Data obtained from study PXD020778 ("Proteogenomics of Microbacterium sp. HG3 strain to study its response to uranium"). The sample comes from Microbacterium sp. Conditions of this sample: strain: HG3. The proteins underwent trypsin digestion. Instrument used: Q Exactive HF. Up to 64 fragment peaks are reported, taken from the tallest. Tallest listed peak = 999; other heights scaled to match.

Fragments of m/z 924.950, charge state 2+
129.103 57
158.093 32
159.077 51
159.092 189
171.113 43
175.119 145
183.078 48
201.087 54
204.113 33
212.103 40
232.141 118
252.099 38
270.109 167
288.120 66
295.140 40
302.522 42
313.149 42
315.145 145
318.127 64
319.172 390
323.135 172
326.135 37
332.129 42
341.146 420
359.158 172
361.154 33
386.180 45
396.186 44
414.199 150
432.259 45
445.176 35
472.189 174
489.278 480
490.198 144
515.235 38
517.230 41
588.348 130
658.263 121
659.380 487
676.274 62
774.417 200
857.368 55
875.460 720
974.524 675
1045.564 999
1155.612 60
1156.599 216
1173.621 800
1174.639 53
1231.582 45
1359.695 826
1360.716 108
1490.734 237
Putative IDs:
#1 EASAMWQAVTDAVGISGR (very high)
Modified residues: none; Calculated mass: 1847.8836 Da; Explained intensity: 89%; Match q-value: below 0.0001; Residues whose order the peaks leave open: E1-A2
Assigned peaks:
1045.56 → y11
1359.70 → y13
1173.62 → y12
875.46 → y9
974.52 → y10
659.38 → y7
489.28 → y5
341.15 → b4-H2O
319.17 → y3
1490.73 → y14
1156.60 → y12-NH3
774.42 → y8
159.09 → imm W
472.19 → b5-H2O
359.16 → b4
270.11 → b3-H2O
175.12 → y1
315.15 → int WQ
490.20 → b5
588.35 → y6
658.26 → b6-H2O
232.14 → y2
288.12 → b3
318.13 → int MW
676.27 → b6
1155.61 → y12-H2O
857.37 → b8-H2O
201.09 → b2
159.08 → int AS
183.08 → b2-H2O
432.26 → y4
386.18 → int WQA
171.11 → int AV
361.15 → int ASAM
158.09 → y1-NH3